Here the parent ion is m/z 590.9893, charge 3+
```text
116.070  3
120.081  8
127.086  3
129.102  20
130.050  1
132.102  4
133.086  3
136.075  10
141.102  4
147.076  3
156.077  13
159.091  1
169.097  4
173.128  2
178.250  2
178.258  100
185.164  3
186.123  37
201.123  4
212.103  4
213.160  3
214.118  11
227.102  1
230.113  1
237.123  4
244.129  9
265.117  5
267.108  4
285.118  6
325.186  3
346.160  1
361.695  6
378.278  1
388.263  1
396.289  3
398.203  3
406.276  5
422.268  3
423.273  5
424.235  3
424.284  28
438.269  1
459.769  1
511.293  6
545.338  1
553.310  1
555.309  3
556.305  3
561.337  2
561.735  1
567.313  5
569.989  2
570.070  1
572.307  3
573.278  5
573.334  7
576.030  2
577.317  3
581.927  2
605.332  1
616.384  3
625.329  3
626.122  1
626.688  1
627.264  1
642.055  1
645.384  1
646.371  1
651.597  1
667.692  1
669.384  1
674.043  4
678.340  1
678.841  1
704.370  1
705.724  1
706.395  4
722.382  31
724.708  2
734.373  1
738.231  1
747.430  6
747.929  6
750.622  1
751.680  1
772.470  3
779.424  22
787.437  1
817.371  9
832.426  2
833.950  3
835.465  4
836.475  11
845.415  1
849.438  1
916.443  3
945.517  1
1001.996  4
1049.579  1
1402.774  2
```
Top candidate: NVGYKKM(ox)VLPNLLEH
Assignment confidence: 99%
Alternatives: -
Modified residues: oxidation on M7
Monoisotopic mass: 1769.9498 Da
Mass error: -2.1 ppm
Bond coverage: 9 of 14
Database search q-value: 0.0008
Source protein: Secreted frizzled-related protein 1 (SFRP1, Q8N474)
Location: 70-84
Taxon: Homo sapiens
Ions assigned: 136.075 -> imm Y, 156.077 -> y1, 186.123 -> a2, 214.118 -> b2, 267.108 -> y2-18, 285.118 -> y2, 325.186 -> LPN internal, 361.695 -> y6^2, 398.203 -> y3, 438.269 -> LPNL internal, 567.313 -> PNLLE internal, 573.334 -> y10-64^2, 605.332 -> y10^2, 625.329 -> y5, 669.384 -> y11^2, 704.370 -> y6-18, 722.382 -> y6, 747.430 -> y13-64^2, 747.929 -> y13-64^2 isotope, 779.424 -> y13^2, 835.465 -> y7, 1049.579 -> b9

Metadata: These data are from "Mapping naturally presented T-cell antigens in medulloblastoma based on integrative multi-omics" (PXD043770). Sample origin: Homo sapiens. The workflow contained no protease digestion step. MS instrument: Orbitrap Fusion Lumos | fragmentation: HCD.